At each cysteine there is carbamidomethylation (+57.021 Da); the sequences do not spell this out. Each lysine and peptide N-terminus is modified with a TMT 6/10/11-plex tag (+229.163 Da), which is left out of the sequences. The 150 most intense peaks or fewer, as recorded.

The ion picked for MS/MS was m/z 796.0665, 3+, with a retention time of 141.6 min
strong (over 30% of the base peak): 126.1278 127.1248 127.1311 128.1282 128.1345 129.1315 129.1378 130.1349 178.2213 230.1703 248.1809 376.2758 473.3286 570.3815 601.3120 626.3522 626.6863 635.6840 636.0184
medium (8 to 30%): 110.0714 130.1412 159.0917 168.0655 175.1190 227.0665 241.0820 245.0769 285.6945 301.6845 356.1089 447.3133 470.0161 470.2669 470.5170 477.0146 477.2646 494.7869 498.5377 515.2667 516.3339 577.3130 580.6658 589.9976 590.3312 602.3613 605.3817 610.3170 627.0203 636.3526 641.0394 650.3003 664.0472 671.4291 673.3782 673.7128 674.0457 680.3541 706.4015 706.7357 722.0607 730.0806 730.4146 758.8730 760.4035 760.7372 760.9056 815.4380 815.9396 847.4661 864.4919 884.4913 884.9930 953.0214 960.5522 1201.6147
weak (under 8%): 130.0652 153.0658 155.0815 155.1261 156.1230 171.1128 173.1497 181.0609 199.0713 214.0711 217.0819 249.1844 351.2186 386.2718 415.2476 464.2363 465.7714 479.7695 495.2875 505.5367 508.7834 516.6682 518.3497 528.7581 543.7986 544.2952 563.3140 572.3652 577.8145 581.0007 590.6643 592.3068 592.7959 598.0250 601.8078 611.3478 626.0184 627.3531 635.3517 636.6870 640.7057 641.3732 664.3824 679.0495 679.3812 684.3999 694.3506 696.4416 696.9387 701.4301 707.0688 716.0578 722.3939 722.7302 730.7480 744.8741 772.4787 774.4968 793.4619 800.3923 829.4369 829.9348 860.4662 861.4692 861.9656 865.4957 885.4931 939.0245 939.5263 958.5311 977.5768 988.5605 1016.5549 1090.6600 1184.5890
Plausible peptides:
- RFS[Phospho]VQEQDWETTPPK: 0.99
PTMs: phosphorylation on S3 | Monoisotopic mass: 2385.1772 Da | Backbone bonds with an ion: 9 of 14 | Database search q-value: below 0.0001 | Protein: Ribosomal RNA small subunit methyltransferase NEP1 (Emg1, O35130) | Location: 14-28 | Order not shown by the fragments: F2-Q5, Q7-D8, W9-E10
Peaks accounted for:
126.13: reporter ion
127.12: reporter ion
127.13: reporter ion
128.13: reporter ion
128.13: reporter ion
129.13: reporter ion
129.14: reporter ion
130.13: reporter ion
130.14: reporter ion
159.09: imm(W)
230.17: whole tag
285.69: y3++
301.68: b3-H3PO4++
351.22: b4-H3PO4++
376.28: y1+
386.27: b1+
415.25: b5-H3PO4++
464.24: b5++
473.33: y2+
479.77: b6-H3PO4++
528.76: b6++
543.80: b7-H3PO4++
544.30: b7-H3PO4++ isotope
570.38: y3+
601.31: b8-H3PO4++
602.36: b3-H3PO4+
650.30: b8++
671.43: y4+
694.35: b9-H3PO4++
701.43: b4-H3PO4+
758.87: b10-H3PO4++
772.48: y5+
884.49: y6-NH3+
885.49: y6-NH3+ isotope
958.53: b6-H3PO4+
1201.61: b8-H3PO4+

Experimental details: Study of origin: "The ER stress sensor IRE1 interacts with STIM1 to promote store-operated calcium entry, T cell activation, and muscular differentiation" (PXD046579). Taxon: Mus musculus. Experimental condition: strain: mouse embryonic fibroblasts; material: cells; medium: 25 mM glucose medium; extract: Fe-NTA phosphopeptide enrichment; mixed genotypes: IRE1 knockout and IRE1 knockout with IRE1-HA re-expression. The peptides result from digestion with trypsin. Fragmentation by HCD; spectra measured on Orbitrap Fusion Lumos.